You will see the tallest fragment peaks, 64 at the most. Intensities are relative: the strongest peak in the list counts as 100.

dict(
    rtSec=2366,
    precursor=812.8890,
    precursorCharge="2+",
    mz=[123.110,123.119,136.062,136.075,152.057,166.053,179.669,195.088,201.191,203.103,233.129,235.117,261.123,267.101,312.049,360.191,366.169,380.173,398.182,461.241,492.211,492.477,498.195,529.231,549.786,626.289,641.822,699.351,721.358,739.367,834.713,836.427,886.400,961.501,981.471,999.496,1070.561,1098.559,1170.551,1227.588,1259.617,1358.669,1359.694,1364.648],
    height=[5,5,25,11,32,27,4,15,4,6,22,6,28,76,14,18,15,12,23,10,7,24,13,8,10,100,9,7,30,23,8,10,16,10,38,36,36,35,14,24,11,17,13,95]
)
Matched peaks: y1+ 166.053 | y2+ 267.101 | y3+ 366.169 | y4+ 529.231 | y5+ 626.289 | y6+ 739.367 | y10+ 1170.551 | y11+ 1227.588 | y12+ 1364.648 | b2+ 261.123 | b3+ 398.182 | b8+ 886.400 | b9+ 999.496 | b11+ 1259.617 | b12+ 1358.669 | y2-CH4SO+ 203.103 | y6-H2O+ 721.358 | b3-H2O+ 380.173 | b9-H2O+ 981.471 | a2+ 233.129 | int. HG 195.088 | int. PH 235.117 | int. PYV 360.191 | int. PYVT 461.241 | imm. Y 136.075
Proposed sequence: YPHGSTDKLPYVTM(ox)
Probability: 99%
Molecular formula: C73H109N17O23S
Share of listed intensity explained: 71%
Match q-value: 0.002
Taxon: Homo sapiens
Precursor neutral mass: 1623.763 Da
Stretches of unproven order: Y1-P2, S5-K8

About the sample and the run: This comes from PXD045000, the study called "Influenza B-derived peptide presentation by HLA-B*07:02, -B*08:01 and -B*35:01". Sample species: Homo sapiens. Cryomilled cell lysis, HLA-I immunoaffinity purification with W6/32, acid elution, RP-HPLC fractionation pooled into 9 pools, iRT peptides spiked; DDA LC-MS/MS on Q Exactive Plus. The sample: strain: C1R.B*35:01; material: B-lymphoblastoid cells; genotype: transfected with HLA-B*35:01; treatment: uninfected; extract: HLA class I peptides immunopurified with W6/32 antibody; fraction: pool 2. Peptides analyzed as is, no protease digest.